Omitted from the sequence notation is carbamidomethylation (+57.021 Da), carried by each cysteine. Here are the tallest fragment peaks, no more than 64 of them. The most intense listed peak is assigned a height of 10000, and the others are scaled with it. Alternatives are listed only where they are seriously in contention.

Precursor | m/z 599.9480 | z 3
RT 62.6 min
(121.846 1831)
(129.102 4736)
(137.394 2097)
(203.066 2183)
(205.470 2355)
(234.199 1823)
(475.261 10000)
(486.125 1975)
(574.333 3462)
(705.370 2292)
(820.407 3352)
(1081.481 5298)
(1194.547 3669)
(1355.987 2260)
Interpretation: DSICKICTDMVTQAR [99%]
Mods: only the fixed ones
Formula: C71H124N22O26S3
Calculated monoisotopic mass: 1796.8219 Da
Mass error: +0.1 ppm
Explained intensity: 64%
Bond coverage: 7 of 14
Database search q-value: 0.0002
Source protein: Pulmonary surfactant-associated protein B (LOC113497828, A0A7E5VYH6)
Position in protein: 215-229
Species: Trichoplusia ni
Assigned peaks:
(121.846 1831) = unassigned
(129.102 4736) = unassigned
(137.394 2097) = unassigned
(203.066 2183) = b2
(205.470 2355) = unassigned
(234.199 1823) = unassigned
(475.261 10000) = y4
(486.125 1975) = unassigned
(574.333 3462) = y5
(705.370 2292) = y6
(820.407 3352) = y7
(1081.481 5298) = y9
(1194.547 3669) = y10
(1355.987 2260) = unassigned

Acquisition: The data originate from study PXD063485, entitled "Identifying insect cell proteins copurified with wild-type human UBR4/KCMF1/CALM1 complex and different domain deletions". The sample analysed here came from Trichoplusia ni. Experimental condition: strain: High Five cells; material: purified recombinant human UBR4/KCMF1/CALM1 complex with copurified insect proteins; extract: HisTrap affinity and size-exclusion purification. The peptides result from digestion with Asp-N. Note that the data were acquired on Orbitrap Exploris 480 with HCD fragmentation.